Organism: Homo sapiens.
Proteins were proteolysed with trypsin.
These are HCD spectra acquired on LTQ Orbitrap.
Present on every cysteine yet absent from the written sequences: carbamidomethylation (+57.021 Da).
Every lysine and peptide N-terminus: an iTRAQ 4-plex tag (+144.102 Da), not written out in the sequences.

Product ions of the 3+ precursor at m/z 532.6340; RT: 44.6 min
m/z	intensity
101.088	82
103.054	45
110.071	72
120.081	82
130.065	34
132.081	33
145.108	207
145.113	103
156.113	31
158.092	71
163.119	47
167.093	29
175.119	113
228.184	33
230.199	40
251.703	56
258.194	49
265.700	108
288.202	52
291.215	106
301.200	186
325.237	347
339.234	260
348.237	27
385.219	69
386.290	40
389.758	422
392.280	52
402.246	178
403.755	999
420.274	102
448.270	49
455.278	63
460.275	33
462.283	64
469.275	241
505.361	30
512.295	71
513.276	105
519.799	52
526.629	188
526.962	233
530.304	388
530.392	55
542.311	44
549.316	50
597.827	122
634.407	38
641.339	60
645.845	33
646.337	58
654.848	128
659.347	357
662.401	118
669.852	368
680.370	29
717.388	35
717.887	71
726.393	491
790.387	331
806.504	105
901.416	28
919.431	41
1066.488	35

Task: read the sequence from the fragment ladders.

The precursor appears at m/z 532.6340 with charge 3+; its neutral mass is 1594.880 Da.

y-ion series, C-terminus onward, starting at 19.018 (water plus a proton):
y1 175.119: +156.101 = R
y2 288.202: +113.083 = L/I
y3 402.246: +114.044 = N
y4 530.304: +128.058 = Q
y5 659.347: +129.043 = E
y6 790.387: +131.040 = M
y7 919.431: +129.044 = E
y8 1066.488: +147.057 = F
What is left from the last y ion to MH+: 529.40 = a gap consistent with K(+144.10) + L/I, after taking off the terminal +144.10

Here is the b series, read from the N-terminus and starting from a proton (1.007):
b1 258.194: +257.187 = L/I with the terminal +144.10
b2 530.392: +272.198 = K(+144.10)
b4 806.504: +276.112 = a gap consistent with E + F

It matches IKFEMEQNLR, which is 1594.874 Da by calculation. These steps cannot tell L from I.

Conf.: 99%
Ion assignments:
| m/z | ion |
|---|---|
| 120.081 | Imm-F |
| 145.108 | cleaved tag |
| 158.092 | y1-NH3 |
| 175.119 | y1 |
| 230.199 | a1 |
| 258.194 | b1 |
| 265.700 | b2++ |
| 288.202 | y2 |
| 339.234 | b3++ |
| 385.219 | y3-NH3 |
| 392.280 | int KF-CO |
| 402.246 | y3 |
| 403.755 | b4++ |
| 420.274 | int KF |
| 460.275 | b5-H2O++ |
| 469.275 | b5++ |
| 512.295 | y4-H2O |
| 513.276 | y4-NH3 |
| 526.629 | precursor-H2O+++ |
| 526.962 | precursor-NH3+++ |
| 530.304 | y4 |
| 530.392 | b2 |
| 549.316 | int KFE |
| 597.827 | b7++ |
| 641.339 | y5-H2O |
| 645.845 | b8-H2O++ |
| 646.337 | b8-NH3++ |
| 654.848 | b8++ |
| 659.347 | y5 |
| 669.852 | y9++ |
| 790.387 | y6 |
| 806.504 | b4 |
| 901.416 | y7-H2O |
| 919.431 | y7 |
| 1066.488 | y8 |